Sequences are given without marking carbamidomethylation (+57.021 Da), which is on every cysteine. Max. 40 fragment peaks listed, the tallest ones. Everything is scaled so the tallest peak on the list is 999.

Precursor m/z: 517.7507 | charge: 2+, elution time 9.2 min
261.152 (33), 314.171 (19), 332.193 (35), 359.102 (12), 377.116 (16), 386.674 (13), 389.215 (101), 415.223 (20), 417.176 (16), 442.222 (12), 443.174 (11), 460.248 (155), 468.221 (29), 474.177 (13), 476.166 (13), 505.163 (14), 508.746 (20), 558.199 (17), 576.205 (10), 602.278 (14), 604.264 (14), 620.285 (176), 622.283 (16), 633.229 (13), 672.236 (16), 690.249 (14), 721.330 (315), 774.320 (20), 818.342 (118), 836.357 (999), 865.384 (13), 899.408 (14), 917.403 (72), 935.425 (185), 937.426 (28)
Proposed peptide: VVDTCAGAGGK
Confidence: high
Molecular formula: C41H71N13O16S
Calculated mass: 1033.4862 Da
Error: +0.6 ppm
Backbone bonds with an ion: 7 of 10
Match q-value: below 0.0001
Precursor neutral mass: 1033.487 Da
Marked peaks: {"y_4+": 332.193, "y_5+": 389.215, "y_6+": 460.248, "y_7+": 620.285, "y_8+": 721.330, "y_9+": 836.357, "y_10+": 935.425, "y_10++": 468.221, "b_3+": 314.171, "b_4+": 415.223, "y_9-H2O+": 818.342, "precursor-H2O++": 508.746}

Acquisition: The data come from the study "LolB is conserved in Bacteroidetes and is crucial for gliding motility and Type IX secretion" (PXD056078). The sample analysed here came from Flavobacterium johnsoniae. Digest: trypsin. Tandem mass spectra were obtained on timsTOF Pro.